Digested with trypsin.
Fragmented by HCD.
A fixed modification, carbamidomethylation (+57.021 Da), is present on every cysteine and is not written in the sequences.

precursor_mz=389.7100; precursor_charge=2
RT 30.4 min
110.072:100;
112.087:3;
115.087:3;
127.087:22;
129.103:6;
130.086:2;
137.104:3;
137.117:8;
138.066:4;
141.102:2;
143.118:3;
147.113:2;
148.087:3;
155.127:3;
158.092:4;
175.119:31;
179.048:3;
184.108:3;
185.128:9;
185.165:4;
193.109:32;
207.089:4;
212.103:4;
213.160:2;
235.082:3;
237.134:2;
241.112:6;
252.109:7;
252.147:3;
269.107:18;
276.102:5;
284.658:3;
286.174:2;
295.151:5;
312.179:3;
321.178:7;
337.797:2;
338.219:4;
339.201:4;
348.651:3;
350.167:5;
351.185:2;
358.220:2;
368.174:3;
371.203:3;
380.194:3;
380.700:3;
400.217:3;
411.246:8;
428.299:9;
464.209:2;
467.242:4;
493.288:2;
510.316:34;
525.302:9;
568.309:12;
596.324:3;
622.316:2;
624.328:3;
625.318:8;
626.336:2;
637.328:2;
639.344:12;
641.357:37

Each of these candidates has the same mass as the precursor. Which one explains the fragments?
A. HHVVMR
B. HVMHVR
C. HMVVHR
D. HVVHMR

Choose C, HMVVHR. Matched b and y ion counts: 4 for A, 6 for B, 9 for C and 4 for D.

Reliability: secure
What each peak is: 110.072 -> immonium H, 112.087 -> immonium R-NH3, 158.092 -> y(1)-NH3, 175.119 -> y(1), 237.134 -> int(VH), 241.112 -> a(2), 269.107 -> b(2), 295.151 -> y(2)-NH3, 312.179 -> y(2), 321.178 -> y(5)++, 350.167 -> b(3)-H2O, 368.174 -> b(3), 380.700 -> precursor-H2O++, 411.246 -> y(3), 467.242 -> b(4), 493.288 -> y(4)-NH3, 510.316 -> y(4), 624.328 -> y(5)-NH3, 641.357 -> y(5)